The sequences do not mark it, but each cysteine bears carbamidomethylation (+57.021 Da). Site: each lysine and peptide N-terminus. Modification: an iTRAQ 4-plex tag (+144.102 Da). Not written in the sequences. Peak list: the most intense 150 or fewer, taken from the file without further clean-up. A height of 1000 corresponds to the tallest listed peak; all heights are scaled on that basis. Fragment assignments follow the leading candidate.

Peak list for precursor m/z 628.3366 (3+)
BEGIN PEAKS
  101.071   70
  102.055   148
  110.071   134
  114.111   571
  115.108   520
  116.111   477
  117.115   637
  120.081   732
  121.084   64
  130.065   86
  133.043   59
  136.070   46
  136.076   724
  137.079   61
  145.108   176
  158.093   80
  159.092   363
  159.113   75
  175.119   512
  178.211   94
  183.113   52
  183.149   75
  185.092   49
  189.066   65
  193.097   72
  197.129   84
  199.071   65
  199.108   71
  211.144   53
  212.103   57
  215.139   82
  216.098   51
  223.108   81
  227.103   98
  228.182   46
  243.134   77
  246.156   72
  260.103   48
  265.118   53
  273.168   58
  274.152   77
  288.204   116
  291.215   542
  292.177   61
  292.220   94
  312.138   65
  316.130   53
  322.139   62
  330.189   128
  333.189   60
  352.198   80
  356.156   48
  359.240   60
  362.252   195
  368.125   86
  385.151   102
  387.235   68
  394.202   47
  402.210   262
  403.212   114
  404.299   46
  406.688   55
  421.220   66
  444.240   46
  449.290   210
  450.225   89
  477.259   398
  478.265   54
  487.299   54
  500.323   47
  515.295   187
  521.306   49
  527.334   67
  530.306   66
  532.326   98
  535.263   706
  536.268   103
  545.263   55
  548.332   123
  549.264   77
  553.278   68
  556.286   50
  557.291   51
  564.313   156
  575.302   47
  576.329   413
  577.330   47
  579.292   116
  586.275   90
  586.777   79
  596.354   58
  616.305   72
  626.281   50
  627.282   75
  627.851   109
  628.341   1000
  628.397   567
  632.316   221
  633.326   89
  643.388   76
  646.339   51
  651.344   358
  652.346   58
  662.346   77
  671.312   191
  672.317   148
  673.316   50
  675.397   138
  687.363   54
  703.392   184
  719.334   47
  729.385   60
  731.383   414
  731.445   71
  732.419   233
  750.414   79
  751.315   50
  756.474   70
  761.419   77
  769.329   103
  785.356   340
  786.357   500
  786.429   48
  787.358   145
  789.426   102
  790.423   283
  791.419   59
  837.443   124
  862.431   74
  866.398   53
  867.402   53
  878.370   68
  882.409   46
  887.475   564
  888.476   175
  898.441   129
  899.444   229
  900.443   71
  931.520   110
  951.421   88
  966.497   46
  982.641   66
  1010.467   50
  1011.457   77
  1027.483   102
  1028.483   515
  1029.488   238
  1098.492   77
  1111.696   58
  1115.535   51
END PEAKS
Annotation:
  114.111 reporter
  115.108 reporter
  116.111 reporter
  117.115 reporter
  120.081 imm(F)
  121.084 imm(F) isotope
  136.076 imm(Y)
  137.079 imm(Y) isotope
  145.108 intact tag
  158.093 y1-NH3
  175.119 y1
  273.168 b2
  322.139 GYT internal
  330.189 b3
  352.198 y6^2+
  356.156 PSGN internal
  444.240 y8^2+
  477.259 b4
  478.265 b4 isotope
  515.295 y4-NH3
  532.326 y4
  548.332 a5
  576.329 b5
  577.330 b5 isotope
  628.341 precursor^3+
  675.397 b6
  703.392 y6
  732.419 b7
  790.423 y7
  791.419 y7 isotope
  887.475 y8
  888.476 y8 isotope
Call: AGGFVVGYTPSGNPIFR
Match confidence: 99%
Elemental formula: C85[13C]3H131N22[15N]O23; Calculated mass: 1881.9859 Da; Error: +1.1 ppm; Intensity explained: 40%; Backbone bonds with an ion: 11 of 16; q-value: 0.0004; From protein: Exportin-5 (Xpo5, Q924C1); Organism: Mus musculus; Neutral mass: 1881.988 Da

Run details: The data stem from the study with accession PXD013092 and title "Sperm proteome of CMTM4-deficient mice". Sample origin: Mus musculus. Experimental condition: material: sperm; itraq mix: Cmtm4 knockout and wild type. Enzyme: trypsin. Data were collected on Q Exactive.